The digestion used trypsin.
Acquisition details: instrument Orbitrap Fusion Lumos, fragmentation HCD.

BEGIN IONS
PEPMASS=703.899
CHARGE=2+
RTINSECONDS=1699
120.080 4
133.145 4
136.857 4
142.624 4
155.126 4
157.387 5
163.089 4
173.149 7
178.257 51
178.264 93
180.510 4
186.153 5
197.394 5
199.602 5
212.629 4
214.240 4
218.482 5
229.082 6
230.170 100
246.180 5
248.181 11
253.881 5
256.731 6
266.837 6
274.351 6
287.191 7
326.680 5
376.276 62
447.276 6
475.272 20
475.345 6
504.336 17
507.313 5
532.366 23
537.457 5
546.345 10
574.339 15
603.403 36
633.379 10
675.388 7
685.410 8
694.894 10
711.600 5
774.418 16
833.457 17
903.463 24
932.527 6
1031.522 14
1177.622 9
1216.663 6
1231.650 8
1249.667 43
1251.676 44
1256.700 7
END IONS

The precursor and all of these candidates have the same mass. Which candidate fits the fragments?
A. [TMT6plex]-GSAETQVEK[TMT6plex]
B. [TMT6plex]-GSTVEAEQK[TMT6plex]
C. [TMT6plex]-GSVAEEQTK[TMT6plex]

It is B, [TMT6plex]-GSTVEAEQK[TMT6plex]. Matched b and y ions: 3 for A, 11 for B and 3 for C.

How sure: confident, 99%
Ions assigned: tag ion = 230.170 | b_1 = 287.191 | y_1 = 376.276 | a_3 = 447.276 | b_3 = 475.272 | y_2 = 504.336 | a_4 = 546.345 | b_4 = 574.339 | y_3 = 633.379 | precursor-18^2 = 694.894 | b_6 = 774.418 | y_5 = 833.457 | b_7 = 903.463 | y_6 = 932.527 | b_8 = 1031.522